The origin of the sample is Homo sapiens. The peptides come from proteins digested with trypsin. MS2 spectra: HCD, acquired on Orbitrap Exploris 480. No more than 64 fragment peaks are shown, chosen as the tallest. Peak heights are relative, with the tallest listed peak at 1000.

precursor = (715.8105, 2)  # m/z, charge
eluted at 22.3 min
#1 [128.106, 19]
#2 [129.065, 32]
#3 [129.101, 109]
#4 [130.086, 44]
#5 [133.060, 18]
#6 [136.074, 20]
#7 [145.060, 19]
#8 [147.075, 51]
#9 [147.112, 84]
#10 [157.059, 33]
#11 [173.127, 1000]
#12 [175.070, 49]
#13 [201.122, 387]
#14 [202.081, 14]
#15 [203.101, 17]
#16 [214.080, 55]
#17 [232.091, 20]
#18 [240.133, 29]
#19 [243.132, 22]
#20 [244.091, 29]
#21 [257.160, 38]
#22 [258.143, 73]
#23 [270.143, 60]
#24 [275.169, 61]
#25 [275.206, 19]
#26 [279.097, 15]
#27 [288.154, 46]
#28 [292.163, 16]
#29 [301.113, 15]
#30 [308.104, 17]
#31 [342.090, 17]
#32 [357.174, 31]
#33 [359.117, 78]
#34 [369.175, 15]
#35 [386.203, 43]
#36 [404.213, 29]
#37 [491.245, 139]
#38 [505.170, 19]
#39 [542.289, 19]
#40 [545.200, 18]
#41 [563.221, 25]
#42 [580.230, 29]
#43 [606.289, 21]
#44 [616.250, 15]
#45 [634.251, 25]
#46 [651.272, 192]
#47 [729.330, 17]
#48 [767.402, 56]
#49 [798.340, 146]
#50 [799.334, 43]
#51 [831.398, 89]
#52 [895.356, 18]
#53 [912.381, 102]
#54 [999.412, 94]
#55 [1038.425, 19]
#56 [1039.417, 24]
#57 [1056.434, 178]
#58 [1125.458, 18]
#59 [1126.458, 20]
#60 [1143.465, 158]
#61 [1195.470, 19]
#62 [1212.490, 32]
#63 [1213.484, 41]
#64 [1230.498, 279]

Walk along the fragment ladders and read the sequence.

The precursor sits at m/z 715.8105 with charge 2+, so the neutral mass is 1429.606 Da.

With water plus a proton (19.018) as the starting point, the y ladder from the C-terminus reads:
y1 147.112: +128.094 = K
y2 275.169: +128.057 = Q
y3 404.213: +129.044 = E
y4 491.245: +87.032 = S
y5 651.272: +160.027 = C(+57.02)
y6 798.340: +147.068 = F
y7 912.381: +114.041 = N
y8 999.412: +87.031 = S
y9 1056.434: +57.022 = G
y10 1143.465: +87.031 = S
y11 1230.498: +87.033 = S
MH+ exceeds the last y ion by 200.12, corresponding to a gap that may be L/I + S, or T + V (this step gives no order)

b ions in order from the N-terminus, measured from a proton (1.007):
b2 201.122: +200.115 = a gap that may be L/I + S, or T + V (this step gives no order)
b3 288.154: +87.032 = S

These singly charged ions give only part of the sequence: <gap 200.115>SSGSNFC[+57.0215]SEQK.

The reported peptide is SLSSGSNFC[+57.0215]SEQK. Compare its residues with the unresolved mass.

200.115: SL, 200.116 by calculation
Whole peptide: calculated 1429.614 Da, measured 1429.606.

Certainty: confident
Labelled peaks: {"a2": 173.127, "b2": 201.122, "y11": 1230.498, "y5": 651.272, "y9": 1056.434, "y10": 1143.465, "y6": 798.340, "y4": 491.245, "y1-H2O": 129.101, "y7": 912.381, "y8": 999.412, "y1": 147.112, "y2-NH3": 258.143, "y2": 275.169, "b3-H2O": 270.143, "int(SSG-H2O)": 214.080, "int(SS-CO)": 147.075, "int(SS)": 175.070, "b3": 288.154, "y1-NH3": 130.086, "y3-H2O": 386.203, "y11-H2O iso1": 1213.484, "y2-H2O": 257.160, "int(SS-H2O)": 157.059, "y11-H2O": 1212.490, "b4-H2O": 357.174, "y3": 404.213, "y5-NH3": 634.251, "y9-NH3": 1039.417, "y10-H2O iso1": 1126.458, "int(SSG)": 232.091, "int(SG)": 145.060, "int(C[+57.0215]SEQ)": 505.170, "y9-H2O": 1038.425, "y7-NH3": 895.356, "y10-H2O": 1125.458, "int(FC[+57.0215])": 308.104, "b7-NH3": 616.250, "int(SN)": 202.081}